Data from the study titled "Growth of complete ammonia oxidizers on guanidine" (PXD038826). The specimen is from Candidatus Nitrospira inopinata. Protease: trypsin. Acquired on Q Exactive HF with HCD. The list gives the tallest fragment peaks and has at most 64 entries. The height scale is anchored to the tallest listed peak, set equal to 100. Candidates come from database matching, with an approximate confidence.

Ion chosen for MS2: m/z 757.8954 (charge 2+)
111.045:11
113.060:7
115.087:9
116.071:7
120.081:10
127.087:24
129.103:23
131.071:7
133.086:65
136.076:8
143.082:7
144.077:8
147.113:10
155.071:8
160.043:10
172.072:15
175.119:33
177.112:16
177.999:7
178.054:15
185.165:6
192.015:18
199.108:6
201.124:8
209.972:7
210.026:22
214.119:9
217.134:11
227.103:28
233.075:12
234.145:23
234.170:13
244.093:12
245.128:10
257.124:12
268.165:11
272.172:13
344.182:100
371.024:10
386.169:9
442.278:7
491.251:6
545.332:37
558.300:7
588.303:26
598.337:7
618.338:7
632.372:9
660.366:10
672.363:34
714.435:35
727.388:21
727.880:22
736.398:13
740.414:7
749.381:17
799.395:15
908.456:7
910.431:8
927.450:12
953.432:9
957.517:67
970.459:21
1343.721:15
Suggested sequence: (carb)-QPETSRLDPTLSK 40%
Ion assignments:
| m/z | ion |
|---|---|
| 147.11 | y1 |
| 234.15 | y2 |
| 545.33 | y5 |
| 1343.72 | y12 |
| 672.36 | y12++ |
| 172.07 | b1 |
| 970.46 | b8 |
| 129.10 | y1-H2O |
| 953.43 | b8-NH3 |
| 144.08 | a1 |
| 749.38 | p-NH3++ |